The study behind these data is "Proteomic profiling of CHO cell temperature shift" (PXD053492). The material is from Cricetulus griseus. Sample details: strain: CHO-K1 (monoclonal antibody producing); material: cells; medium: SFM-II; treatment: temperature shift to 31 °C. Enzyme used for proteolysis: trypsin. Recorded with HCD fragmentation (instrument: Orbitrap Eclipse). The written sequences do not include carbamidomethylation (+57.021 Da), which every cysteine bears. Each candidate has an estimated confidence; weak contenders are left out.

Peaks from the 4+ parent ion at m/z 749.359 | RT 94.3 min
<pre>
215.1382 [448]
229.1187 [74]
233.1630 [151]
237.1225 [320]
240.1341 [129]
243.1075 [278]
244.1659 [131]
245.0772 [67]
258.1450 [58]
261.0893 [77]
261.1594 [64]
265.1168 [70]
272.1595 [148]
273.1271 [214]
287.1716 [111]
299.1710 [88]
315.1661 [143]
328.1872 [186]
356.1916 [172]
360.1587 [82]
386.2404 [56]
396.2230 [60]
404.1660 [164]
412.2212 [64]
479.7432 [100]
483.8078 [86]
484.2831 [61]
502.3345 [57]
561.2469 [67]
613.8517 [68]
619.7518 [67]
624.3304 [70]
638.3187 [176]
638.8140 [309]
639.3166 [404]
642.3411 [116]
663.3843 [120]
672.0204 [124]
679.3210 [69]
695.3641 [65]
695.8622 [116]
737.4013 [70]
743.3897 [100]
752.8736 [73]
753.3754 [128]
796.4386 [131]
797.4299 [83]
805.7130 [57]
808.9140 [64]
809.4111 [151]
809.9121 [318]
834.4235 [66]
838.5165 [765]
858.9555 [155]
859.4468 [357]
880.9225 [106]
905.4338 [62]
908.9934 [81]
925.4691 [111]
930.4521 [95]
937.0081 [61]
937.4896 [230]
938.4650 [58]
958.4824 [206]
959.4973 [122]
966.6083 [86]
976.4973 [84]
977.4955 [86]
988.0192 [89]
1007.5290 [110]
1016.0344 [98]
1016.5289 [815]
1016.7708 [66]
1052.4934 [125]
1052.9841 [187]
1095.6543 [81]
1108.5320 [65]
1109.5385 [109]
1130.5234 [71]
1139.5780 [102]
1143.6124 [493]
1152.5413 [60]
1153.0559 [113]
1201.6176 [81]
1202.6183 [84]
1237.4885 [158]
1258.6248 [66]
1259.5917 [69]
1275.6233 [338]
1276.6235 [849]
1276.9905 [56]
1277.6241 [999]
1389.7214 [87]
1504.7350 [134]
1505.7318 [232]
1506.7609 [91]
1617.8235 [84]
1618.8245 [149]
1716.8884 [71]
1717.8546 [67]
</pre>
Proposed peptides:
* TYQGLQSLDEVCVYHSGVPIFHEGMK, 90%
Molecular formula: C133H200N34O41S2; Share of listed intensity explained: 8%; Backbone bonds with an ion: 7 of 25; Organism: Cricetulus griseus; Measured neutral mass: 2993.407 Da
Marked peaks: 237.12 (a_2) | 265.12 (b_2) | 479.74 (y_8++) | 880.92 (y_15++) | 930.45 (y_16++) | 958.48 (y_8) | 1052.49 (y_18++) | 1152.54 (y_20++) | 1201.62 (y_11) | 1202.62 (y_11 isotope)